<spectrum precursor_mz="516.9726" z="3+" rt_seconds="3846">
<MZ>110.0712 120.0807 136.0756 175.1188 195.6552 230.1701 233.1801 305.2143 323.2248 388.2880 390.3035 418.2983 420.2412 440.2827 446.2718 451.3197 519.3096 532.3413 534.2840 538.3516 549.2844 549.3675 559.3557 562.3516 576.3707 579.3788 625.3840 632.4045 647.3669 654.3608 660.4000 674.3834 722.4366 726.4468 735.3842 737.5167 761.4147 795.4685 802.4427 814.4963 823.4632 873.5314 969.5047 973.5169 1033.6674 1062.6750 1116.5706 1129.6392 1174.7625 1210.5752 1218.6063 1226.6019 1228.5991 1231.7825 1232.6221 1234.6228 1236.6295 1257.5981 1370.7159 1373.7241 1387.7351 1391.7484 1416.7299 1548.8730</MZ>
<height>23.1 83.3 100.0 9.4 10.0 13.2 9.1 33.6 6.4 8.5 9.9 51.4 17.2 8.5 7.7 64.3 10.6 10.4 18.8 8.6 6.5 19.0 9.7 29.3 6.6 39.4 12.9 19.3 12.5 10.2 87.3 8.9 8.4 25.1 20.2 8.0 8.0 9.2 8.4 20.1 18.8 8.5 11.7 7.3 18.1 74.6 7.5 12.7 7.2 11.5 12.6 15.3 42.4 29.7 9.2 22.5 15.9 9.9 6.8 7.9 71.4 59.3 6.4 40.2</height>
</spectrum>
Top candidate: [+304.2071]-LNQYFQK[+304.2071] - firm, 99%
Mods: a TMTpro tag on the N-terminus and a TMTpro tag on K7
Molecular formula: C60[13C]14H115N13[15N]4O18
Bond coverage: 6 of 6
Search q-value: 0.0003
Order taken from the database: none
Matched peaks: 120.0807 [imm. F], 136.0756 [imm. Y], 305.2143 [whole tag], 390.3035 [a1], 418.2983 [b1], 451.3197 [y1], 532.3413 [b2], 562.3516 [y2-NH3], 579.3788 [y2], 632.4045 [a3], 660.4000 [b3], 726.4468 [y3], 795.4685 [a4], 823.4632 [b4]

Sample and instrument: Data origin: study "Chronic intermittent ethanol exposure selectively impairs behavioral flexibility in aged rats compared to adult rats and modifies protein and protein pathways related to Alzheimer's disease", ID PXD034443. Species of origin: Rattus norvegicus. Experimental condition: material: hippocampus; time: aged (70 weeks old at start); tmt mix: ethanol gavage and water gavage rats; fraction: 18. The digest was prepared with trypsin. Acquired on Q Exactive HF.